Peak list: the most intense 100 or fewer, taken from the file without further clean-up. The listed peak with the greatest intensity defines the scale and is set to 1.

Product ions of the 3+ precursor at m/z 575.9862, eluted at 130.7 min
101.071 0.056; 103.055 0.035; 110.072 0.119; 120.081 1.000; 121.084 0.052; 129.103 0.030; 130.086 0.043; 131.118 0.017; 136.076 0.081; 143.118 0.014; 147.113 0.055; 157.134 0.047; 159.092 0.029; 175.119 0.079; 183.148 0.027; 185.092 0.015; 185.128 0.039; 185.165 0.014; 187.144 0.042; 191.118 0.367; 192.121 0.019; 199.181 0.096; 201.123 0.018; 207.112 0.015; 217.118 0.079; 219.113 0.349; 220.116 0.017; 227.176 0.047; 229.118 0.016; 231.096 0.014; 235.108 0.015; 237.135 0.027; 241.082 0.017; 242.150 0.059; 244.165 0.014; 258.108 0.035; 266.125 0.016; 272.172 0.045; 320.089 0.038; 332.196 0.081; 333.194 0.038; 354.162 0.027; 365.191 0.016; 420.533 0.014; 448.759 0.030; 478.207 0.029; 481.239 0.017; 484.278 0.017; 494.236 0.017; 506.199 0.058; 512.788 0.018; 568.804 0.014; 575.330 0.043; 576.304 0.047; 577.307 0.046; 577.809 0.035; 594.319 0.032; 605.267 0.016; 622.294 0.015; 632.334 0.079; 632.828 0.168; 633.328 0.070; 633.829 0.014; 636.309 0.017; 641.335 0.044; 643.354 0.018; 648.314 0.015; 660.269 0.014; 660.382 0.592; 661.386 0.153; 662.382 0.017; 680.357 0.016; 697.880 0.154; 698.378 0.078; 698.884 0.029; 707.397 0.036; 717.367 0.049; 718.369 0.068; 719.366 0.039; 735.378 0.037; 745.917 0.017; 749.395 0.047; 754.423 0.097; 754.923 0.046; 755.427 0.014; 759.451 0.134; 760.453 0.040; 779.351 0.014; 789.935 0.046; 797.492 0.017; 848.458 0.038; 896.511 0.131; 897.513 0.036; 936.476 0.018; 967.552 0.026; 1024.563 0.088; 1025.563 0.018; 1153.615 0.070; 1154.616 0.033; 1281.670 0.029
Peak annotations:
y1 175.12
y5 660.38
y6 759.45
y7 896.51
y7(2+) 448.76
y8 967.55
y8(2+) 484.28
y9 1024.56
y9(2+) 512.79
y10 1153.62
y11 1281.67
y11(2+) 641.34
y12(2+) 697.88
y13(2+) 754.42
y14(2+) 789.94
b2 219.11
b3 332.20
y5-NH3 643.35
y11-H2O(2+) 632.33
y11-NH3(2+) 632.83
a2 191.12
internal-AL-CO 157.13
internal-AL 185.13
internal-LL-CO 199.18
internal-LL 227.18
internal-HV 237.14
internal-LQ 242.15
internal-QE 258.11
internal-GAH 266.13
internal-GAHV 365.19
Q immonium 101.07
H immonium 110.07
F immonium 120.08
F immonium iso1 121.08
a2 iso1 192.12
b2 iso1 220.12
y11-NH3(2+) iso1 633.33
y11-NH3(2+) iso2 633.83
y5 iso1 661.39
y12(2+) iso1 698.38
y12(2+) iso2 698.88
y13(2+) iso1 754.92
y13(2+) iso2 755.43
y6 iso1 760.45
y7 iso1 897.51
y9 iso1 1025.56
y10 iso1 1154.62
Peptide matches:
1) FALLQEGAHVPLQFR, 99%
Modifications: none; Theoretical neutral mass: 1724.9362 Da; Mass error: +0.3 ppm; Bonds covered: 11 of 14; Observed mass: 1724.937 Da

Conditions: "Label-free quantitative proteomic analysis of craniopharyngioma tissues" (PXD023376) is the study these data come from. The sample derives from Homo sapiens. The proteins underwent trypsin digestion. Setup: Q Exactive Plus, HCD.